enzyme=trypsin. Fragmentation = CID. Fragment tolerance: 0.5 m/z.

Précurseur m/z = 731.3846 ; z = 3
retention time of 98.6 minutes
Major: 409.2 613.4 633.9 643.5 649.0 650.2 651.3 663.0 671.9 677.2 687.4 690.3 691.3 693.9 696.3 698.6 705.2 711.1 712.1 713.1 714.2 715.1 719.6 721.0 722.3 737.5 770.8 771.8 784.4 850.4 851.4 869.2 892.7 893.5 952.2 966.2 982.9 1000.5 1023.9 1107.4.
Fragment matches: y3 +FDK at 409.2, y5 +QI at 650.2, y6 +S at 737.5, y7 +I at 850.4, y10 +TGV at 1107.4, y13²⁺ +STL at 705.2, y16²⁺ +DNV at 869.2, y18²⁺ +NI at 982.9, b7 at 784.4, b13²⁺ at 671.9, b15²⁺ +IS at 771.8, b17²⁺ +QI at 892.7, b18²⁺ +F at 966.2, b12-H2O²⁺ at 613.4, b13-H2O²⁺ at 663.0, b14-H2O²⁺ at 719.6, y5 iso1 at 651.3, y7 iso1 at 851.4
ID: EVNIDNVSTLTGVISQIFDK
Reliability: 0.90
Error: -2.4 ppm
Explained intensity: 47%
Backbone bonds with an ion: 9 of 19
Stretches of unproven order: E1-V2, N3-I4, D5-V7, S8-L10, T11-V13, Q16-I17, D19-K20